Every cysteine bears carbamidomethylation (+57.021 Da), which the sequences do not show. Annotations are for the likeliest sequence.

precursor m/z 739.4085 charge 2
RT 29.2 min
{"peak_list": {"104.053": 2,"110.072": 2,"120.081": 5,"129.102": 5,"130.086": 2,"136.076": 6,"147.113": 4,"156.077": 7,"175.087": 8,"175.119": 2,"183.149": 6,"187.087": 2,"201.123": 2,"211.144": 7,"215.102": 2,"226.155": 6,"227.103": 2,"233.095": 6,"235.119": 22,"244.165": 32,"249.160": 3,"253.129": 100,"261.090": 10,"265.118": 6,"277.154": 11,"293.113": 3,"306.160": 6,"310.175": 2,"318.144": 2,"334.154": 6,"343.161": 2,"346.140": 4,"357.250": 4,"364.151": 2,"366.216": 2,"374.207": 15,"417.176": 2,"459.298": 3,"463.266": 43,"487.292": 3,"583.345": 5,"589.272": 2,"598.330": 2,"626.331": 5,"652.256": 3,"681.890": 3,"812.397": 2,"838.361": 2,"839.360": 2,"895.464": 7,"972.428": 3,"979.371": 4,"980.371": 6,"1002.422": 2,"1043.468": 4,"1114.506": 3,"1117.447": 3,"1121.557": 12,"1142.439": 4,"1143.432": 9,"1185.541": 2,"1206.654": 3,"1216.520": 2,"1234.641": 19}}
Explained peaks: 147.113 y1, 244.165 y2, 357.250 y3, 583.345 y5, 681.890 y12^2, 215.102 b2, 343.161 b3, 598.330 b5, 895.464 b8, 1121.557 b10, 1234.641 b11, 129.102 y1-18, 130.086 y1-17, 226.155 y2-18, 1206.654 a11
ID: DVQVRPAEPELPK (prob. 90%)
PTMs: none
Calculated mass: 1476.7936 Da
Precursor error: +6.0 ppm
Intensity explained: 23%
Bonds covered: 8 of 12
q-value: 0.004

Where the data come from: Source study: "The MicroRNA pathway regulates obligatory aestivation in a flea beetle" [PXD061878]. organism=Psylliodes chrysocephalus. Whole bodies of four females pooled, urea/thiourea extraction, chloroform/methanol precipitation, trypsin digestion in RapiGest, C18 StageTip cleanup; nano-LC reversed phase on Q Exactive HF, data-dependent top-10 HCD, label-free quantification in MaxQuant. Sample conditions: material: whole body, adult females (pool of 4). The peptides come from proteins digested with trypsin. Note that fragmentation was by HCD.